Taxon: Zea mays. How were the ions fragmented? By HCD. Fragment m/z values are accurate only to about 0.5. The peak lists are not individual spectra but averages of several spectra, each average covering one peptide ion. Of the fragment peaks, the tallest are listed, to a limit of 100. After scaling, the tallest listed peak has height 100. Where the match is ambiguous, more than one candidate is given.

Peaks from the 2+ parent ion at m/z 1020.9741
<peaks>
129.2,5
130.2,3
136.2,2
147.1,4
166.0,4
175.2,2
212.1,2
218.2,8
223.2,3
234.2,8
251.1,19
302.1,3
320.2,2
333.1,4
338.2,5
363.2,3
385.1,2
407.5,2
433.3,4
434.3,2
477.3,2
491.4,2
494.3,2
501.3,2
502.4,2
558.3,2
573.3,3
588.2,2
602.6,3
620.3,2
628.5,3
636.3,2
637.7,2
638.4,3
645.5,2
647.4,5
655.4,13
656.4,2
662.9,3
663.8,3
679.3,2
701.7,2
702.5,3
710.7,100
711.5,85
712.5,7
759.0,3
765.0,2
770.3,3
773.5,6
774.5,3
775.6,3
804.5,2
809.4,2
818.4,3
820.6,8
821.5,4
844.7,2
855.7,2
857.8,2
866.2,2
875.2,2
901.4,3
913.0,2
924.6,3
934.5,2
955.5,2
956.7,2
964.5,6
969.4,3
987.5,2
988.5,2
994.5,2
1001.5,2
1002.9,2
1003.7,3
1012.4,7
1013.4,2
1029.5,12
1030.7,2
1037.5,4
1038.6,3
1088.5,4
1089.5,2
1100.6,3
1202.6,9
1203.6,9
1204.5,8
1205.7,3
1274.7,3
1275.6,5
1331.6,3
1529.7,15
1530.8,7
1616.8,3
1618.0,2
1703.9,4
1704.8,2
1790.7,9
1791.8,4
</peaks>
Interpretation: IHSSSPTGSSAPNYPGYYR
Match confidence: 0.99
PTMs: none; Molecular formula: C90H129N25O30; Calculated mass: 2039.9337 Da; Bond coverage: 13 of 18; Order not fixed by the main ion series: P6-T7, P12-N13
Fragment assignments: 175.2 = y1+; 501.3 = y3+; 558.3 = y4+; 655.4 = y5+; 818.4 = y6+; 1029.5 = y8+; 1100.6 = y9+; 1274.7 = y11+; 1331.6 = y12+; 1529.7 = y14+; 1616.8 = y15+; 1790.7 = y17+; 964.5 = y18++; 251.1 = b2+; 494.3 = b5-H2O+; 994.5 = b11-H2O+; 223.2 = a2+; 136.2 = immonium Y; 656.4 = y5+ isotope; 1530.8 = y14+ isotope; 1618.0 = y15+ isotope; 1791.8 = y17+ isotope